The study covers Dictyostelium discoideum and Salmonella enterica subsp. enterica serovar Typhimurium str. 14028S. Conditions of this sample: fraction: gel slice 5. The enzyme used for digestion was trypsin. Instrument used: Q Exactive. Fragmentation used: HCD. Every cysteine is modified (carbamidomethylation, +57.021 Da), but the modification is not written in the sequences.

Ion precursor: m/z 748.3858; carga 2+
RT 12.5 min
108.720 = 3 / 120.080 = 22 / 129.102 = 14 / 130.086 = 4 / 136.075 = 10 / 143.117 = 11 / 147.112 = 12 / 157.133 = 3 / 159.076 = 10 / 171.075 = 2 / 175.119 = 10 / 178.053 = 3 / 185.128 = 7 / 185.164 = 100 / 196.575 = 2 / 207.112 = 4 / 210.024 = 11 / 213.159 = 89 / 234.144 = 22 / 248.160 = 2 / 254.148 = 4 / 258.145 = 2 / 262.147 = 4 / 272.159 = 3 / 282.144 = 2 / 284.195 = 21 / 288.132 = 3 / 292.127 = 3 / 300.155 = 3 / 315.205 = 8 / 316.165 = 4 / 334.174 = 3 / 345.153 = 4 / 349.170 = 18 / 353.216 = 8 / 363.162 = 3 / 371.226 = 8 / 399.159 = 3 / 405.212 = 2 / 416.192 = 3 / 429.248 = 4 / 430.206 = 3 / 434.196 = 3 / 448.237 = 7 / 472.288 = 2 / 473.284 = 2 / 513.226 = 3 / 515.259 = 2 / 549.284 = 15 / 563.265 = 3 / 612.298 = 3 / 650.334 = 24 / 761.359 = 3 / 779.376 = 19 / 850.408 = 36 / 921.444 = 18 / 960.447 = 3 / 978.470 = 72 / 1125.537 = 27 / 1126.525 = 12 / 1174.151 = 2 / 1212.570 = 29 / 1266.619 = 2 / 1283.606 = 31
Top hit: VLASFGAAETTVDSK
Probability correct: 99%
PTMs: none
Elemental formula: C65H106N16O24
Bond coverage: 13 of 14
Protein: SH3 domain-containing protein (DDB_G0288895, Q54IA6)
Position in protein: 22-36
Observed mass: 1494.757 Da
Stretches of unproven order: V1-L2
Ion assignments:
- 185.164: a2
- 213.159: b2
- 978.470: y10
- 850.408: y8
- 1283.606: y13
- 1212.570: y12
- 1125.537: y11
- 650.334: y6
- 120.080: imm. F
- 234.144: y2
- 284.195: b3
- 779.376: y7
- 349.170: y3
- 921.444: y9
- 549.284: y5
- 129.102: y1-18
- 147.112: y1
- 159.076: internal-AS
- 353.216: b4-18
- 371.226: b4
- 185.128: internal-LA
- 448.237: y4
- 130.086: y1-17
- 254.148: internal-LAS-18
- 272.159: internal-LAS
- 960.447: y10-18
- 157.133: internal-LA-28
- 761.359: y7-18
- 563.265: y11^2
- 292.127: internal-SFG
- 363.162: internal-ASFG